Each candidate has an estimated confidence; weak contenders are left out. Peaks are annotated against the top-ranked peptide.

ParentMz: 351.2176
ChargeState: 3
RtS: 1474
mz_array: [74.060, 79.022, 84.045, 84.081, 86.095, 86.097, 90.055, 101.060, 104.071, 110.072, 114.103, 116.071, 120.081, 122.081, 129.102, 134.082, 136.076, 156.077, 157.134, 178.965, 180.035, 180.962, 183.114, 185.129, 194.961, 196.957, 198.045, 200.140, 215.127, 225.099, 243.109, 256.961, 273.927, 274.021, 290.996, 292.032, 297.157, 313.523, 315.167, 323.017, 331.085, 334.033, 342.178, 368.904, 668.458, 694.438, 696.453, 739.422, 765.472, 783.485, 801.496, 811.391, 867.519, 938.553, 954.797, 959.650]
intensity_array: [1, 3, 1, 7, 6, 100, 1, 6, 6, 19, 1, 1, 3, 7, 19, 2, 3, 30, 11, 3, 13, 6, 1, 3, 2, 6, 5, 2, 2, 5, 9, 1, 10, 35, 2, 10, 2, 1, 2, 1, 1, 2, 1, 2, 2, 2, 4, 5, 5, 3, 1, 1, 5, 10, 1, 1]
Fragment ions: L/I immonium 86.097; y1 156.077; H immonium 110.072; a2 157.134; y8 938.553; y2 243.109; K-NH3 immonium 84.081; y6 739.422; y7 867.519; y2-H2O 225.099; b2 185.129; internal-AK 200.140; Q-NH3 immonium 84.045; y3 342.178; y8^3 313.523
Possible peptides: {"IAKQRIVSH": 0.99}
Modified residues: none
Theoretical neutral mass: 1050.6298 Da
Precursor error: +1.1 ppm
From protein: GEM-interacting protein (GMIP, Q9P107)
Protein's organism: Homo sapiens

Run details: Organisms in this study: Homo sapiens and Human immunodeficiency virus 1. Conditions of this sample: strain: CD4.221-C*12:02; material: B lymphoblastoid cells; treatment: HIV-1 NL4-3 PolV472A infection; genotype: virus Pol V472A mutant; time: 3 days post infection; extract: HLA class I peptides (W6/32 immunoprecipitation); fraction: odd fraction pool. Undigested sample; no protease applied. Instrument | Q Exactive HF.